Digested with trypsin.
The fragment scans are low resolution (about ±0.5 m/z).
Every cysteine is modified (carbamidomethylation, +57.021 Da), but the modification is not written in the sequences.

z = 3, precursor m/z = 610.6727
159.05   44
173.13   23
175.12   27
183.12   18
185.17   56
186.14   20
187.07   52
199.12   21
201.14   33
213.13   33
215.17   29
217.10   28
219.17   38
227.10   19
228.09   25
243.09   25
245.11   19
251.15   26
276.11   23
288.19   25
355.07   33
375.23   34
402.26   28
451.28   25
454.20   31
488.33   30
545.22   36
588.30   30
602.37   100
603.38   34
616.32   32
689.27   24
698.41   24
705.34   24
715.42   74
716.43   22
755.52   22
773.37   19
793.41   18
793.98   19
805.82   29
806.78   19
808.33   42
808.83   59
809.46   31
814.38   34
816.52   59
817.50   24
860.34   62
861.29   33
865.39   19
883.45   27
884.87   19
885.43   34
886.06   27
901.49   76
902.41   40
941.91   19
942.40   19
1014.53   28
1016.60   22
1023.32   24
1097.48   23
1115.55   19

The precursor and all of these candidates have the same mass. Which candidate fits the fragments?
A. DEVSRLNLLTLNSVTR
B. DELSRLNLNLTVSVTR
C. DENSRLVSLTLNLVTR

Chosen: C (DENSRLVSLTLNLVTR).

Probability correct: 0.99
Annotation:
y1+: 175.12
a2+: 217.10
b2-H2O+: 227.10
b2+: 245.11
y2+: 276.11
y3+: 375.23
b8++: 451.28
y4+: 488.33
y5+: 602.37
y5+ isotope: 603.38
y6-NH3+ or b6-NH3+: 698.41
y6+: 715.42
y6+ isotope: 716.43
y14++: 793.41
b7+: 814.38
y7+: 816.52
y7+ isotope: 817.50
b8-H2O+: 883.45
b8+: 901.49
b8+ isotope: 902.41
b9+: 1014.53
y9+: 1016.60
b10+: 1115.55